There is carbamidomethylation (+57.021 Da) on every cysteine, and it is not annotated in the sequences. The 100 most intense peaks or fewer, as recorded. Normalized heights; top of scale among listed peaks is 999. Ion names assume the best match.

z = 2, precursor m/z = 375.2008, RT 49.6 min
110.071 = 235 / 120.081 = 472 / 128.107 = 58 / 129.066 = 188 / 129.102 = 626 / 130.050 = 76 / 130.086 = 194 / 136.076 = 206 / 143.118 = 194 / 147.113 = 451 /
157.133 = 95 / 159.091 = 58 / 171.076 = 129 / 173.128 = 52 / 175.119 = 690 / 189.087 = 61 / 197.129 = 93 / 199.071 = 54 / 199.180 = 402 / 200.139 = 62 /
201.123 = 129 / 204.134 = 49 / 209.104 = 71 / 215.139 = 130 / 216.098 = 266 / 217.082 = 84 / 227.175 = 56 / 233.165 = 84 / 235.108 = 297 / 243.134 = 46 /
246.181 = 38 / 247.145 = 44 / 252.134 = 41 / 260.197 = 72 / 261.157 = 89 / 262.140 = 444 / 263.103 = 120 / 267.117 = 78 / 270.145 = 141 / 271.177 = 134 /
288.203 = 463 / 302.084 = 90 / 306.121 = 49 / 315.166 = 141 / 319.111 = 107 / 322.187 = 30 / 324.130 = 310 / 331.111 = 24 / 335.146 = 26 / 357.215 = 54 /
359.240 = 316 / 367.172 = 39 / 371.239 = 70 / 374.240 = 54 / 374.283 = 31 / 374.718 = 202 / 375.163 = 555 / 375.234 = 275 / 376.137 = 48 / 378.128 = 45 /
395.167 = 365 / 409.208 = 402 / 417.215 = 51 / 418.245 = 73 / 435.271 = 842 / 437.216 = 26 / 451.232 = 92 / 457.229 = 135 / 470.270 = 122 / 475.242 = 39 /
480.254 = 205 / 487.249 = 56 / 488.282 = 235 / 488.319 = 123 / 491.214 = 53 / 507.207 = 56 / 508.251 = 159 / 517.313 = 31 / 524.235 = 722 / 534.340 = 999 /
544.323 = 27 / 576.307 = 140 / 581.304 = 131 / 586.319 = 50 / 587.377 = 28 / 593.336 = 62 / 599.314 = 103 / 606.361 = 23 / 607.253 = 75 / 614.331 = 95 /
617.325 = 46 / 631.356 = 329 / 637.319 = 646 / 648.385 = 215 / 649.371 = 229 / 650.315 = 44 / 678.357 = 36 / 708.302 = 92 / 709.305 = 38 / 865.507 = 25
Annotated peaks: y1 (175.119), y2 (322.187), y3 (435.271), y6 (678.357), b2 (129.066), y3-NH3 (418.245), immonium F (120.081)
Plausible peptides:
#1 AGADLFR (confidence 0.85)
PTMs: none; Elemental formula: C33H52N10O10; Mass error: +0.3 ppm; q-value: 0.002; Observed mass: 748.387 Da; Cleavage: one end was not made by the enzyme; Stretches of unproven order: A3-D4

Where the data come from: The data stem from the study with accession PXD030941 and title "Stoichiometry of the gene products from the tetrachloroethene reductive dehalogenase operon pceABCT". Digestion enzyme: trypsin. Instrument = Orbitrap Exploris 480.